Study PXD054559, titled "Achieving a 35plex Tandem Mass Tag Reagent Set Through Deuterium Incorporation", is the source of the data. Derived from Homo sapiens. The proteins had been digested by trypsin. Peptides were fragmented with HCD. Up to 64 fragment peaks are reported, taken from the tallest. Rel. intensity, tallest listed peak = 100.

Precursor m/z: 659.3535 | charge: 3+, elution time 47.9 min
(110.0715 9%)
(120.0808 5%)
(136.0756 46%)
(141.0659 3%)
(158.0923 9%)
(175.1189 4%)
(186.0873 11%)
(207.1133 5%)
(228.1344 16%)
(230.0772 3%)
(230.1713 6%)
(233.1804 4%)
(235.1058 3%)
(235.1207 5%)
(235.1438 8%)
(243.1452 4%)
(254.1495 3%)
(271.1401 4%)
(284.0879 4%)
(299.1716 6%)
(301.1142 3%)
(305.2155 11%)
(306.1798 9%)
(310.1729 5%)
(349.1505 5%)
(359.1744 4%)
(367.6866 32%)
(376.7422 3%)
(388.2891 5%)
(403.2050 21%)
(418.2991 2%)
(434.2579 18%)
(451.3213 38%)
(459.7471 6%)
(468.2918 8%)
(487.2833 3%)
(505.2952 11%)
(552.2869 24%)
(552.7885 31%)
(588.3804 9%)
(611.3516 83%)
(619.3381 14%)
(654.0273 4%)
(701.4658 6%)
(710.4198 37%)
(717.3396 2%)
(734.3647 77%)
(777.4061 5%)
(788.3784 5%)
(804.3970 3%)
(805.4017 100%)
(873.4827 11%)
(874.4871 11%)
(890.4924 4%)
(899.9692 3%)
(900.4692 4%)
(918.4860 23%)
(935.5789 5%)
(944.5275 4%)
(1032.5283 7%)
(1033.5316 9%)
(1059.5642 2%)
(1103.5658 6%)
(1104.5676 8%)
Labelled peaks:
451.3213 → y1+ +K[+304.2071]
611.3516 → y2+ +C[+57.0215]
306.1798 → y2++
710.4198 → y3+ +V
873.4827 → y4+ +Y
944.5275 → y5+ +A
434.2579 → b1+ +[+304.2071]-E
505.2952 → b2+ +A
619.3381 → b3+ +N
734.3647 → b4+ +D
805.4017 → b5+ +A
918.4860 → b6+ +L
1032.5283 → b7+ +N
1103.5658 → b8+ +A
487.2833 → b2-H2O+
717.3396 → b4-NH3+
788.3784 → b5-NH3+
900.4692 → b6-H2O+
777.4061 → a5+
890.4924 → a6+
158.0923 → internal AN-CO
186.0873 → internal AN
207.1133 → internal AY-CO
228.1344 → internal LN
230.0772 → internal ND
235.1058 → internal AY
299.1716 → internal ALN
301.1142 → internal AND
349.1505 → internal NAY
136.0756 → immonium Y
305.2155 → tag ion
874.4871 → y4+ iso1
1033.5316 → b7+ iso1
1104.5676 → b8+ iso1
Rank 1: [+304.2071]-EANDALNAYVC[+57.0215]K[+304.2071] (very strong)
PTMs: a TMTpro tag on the N-terminus, carbamidomethylation on C11 and a TMTpro tag on K12; Molecular formula: C73[13C]14H140N18[15N]4O27S; Calculated mass: 1975.0330 Da; Explained intensity: 72%; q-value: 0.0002; Precursor neutral mass: 1975.039 Da; Order taken from the database: none